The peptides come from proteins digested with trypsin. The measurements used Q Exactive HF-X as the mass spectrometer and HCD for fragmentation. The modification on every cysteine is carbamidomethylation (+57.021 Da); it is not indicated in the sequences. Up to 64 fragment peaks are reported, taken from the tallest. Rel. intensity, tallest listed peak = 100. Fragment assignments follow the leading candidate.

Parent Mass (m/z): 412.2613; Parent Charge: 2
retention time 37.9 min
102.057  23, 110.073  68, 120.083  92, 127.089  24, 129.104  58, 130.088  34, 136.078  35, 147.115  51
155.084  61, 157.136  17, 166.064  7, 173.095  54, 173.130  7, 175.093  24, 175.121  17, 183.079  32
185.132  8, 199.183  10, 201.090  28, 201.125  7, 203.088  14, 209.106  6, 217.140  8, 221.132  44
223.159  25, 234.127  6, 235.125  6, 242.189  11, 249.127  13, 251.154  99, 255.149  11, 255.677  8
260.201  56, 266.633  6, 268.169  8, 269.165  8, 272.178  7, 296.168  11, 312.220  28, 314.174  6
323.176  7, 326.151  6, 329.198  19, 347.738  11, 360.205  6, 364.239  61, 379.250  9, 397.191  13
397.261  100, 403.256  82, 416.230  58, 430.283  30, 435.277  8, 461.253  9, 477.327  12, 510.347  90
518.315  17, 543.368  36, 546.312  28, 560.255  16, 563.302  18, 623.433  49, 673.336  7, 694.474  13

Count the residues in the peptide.
A total of 7 residues.

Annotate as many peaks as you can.
147.115 [y1 +K], 260.201 [y2 +L], 397.261 [y3 +H], 510.347 [y4 +L], 255.677 [y4++], 623.433 [y5 +L], 312.220 [y5++], 694.474 [y6 +A], 347.738 [y6++], 201.090 [b2 +EA], 314.174 [b3 +L], 129.104 [y1-H2O], 130.088 [y1-NH3], 242.189 [y2-H2O], 379.250 [y3-H2O], 183.079 [b2-H2O], 296.168 [b3-H2O], 546.312 [b5-H2O], 102.057 [a1], 173.095 [a2], 403.256 [p-H2O++], 157.136 [AL-CO internal], 185.132 [AL internal], 223.159 [LH-CO internal], 251.154 [LH internal], 364.239 [LLH internal], 435.277 [ALLH internal], 477.327 [LLHL internal], 110.073 [immonium H]

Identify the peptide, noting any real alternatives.
EALLHLK, probability 99%

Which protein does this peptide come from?
Phosphoesterase (ysnB, A0A1D2KT03, Brochothrix thermosphacta), residues 14 to 20.

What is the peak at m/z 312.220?
At m/z 312.220: y5++, corresponding to the last 5 residues (LLHLK), charge 2+.